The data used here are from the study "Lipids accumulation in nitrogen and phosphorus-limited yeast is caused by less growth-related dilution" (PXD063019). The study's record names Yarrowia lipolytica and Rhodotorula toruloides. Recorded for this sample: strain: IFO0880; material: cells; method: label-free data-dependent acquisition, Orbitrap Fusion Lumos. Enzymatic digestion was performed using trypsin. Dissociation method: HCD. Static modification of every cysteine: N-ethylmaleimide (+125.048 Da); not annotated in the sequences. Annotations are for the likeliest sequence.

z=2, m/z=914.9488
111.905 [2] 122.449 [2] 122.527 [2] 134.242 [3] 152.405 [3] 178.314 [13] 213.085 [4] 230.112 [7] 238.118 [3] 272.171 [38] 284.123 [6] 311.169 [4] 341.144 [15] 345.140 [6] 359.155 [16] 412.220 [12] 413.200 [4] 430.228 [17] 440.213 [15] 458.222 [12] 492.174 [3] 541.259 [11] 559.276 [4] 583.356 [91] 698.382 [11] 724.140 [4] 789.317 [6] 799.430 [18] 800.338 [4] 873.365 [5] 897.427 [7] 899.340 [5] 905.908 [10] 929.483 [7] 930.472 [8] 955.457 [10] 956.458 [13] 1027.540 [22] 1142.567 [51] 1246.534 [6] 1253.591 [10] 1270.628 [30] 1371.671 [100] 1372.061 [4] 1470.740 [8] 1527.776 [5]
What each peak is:
ion	m/z
y2 +PR	272.171
y5 +PTL	583.356
y6 +D	698.382
y7 +T	799.430
y9 +LD	1027.540
y10 +D	1142.567
y11 +Q	1270.628
y12 +T	1371.671
y13 +V	1470.740
y14 +G	1527.776
b4	359.155
b5 +V	458.222
b6 +T	559.276
b12	1246.534
y11-NH3	1253.591
b2-H2O	213.085
b3-H2O	284.123
b4-H2O	341.144
b5-H2O	440.213
b6-H2O	541.259
b9-H2O	897.427
a5	430.228
int. TQ	230.112
int. TQD	345.140
Hits:
1. ETAGVTQDLDTDPTLPR [0.99]
Elemental formula: C76H125N21O31
Theoretical neutral mass: 1827.8850 Da
Mass error: -1.1 ppm
Cleavages seen: 10 of 16
Neutral mass: 1827.883 Da
Order not fixed by the main ion series: E1-A3, L9-D10, P13-L15, P16-R17